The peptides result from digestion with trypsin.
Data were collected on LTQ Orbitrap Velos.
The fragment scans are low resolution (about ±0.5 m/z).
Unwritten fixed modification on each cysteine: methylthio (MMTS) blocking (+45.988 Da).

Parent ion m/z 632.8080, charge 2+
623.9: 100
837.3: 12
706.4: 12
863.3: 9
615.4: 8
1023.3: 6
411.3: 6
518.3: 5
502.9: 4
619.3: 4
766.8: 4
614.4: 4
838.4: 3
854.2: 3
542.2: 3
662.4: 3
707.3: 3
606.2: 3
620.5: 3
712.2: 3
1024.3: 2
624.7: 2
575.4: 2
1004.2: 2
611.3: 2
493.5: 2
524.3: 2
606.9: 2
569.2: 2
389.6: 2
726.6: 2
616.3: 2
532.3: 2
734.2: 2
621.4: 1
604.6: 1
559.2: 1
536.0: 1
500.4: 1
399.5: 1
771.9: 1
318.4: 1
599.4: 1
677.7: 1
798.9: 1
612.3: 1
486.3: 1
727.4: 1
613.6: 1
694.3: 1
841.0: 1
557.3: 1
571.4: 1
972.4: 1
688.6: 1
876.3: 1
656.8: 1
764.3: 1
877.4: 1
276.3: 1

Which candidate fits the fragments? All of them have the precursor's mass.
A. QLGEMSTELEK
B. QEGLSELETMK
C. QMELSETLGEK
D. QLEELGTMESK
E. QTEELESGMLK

It is A, QLGEMSTELEK.

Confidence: 0.99
Fragment annotation: y4 = 518.3, y5 = 619.3, y6 = 706.4, y7 = 837.3, b5-NH3 = 542.2, precursor-H2O++ = 623.9, y6 iso1 = 707.3, y7 iso1 = 838.4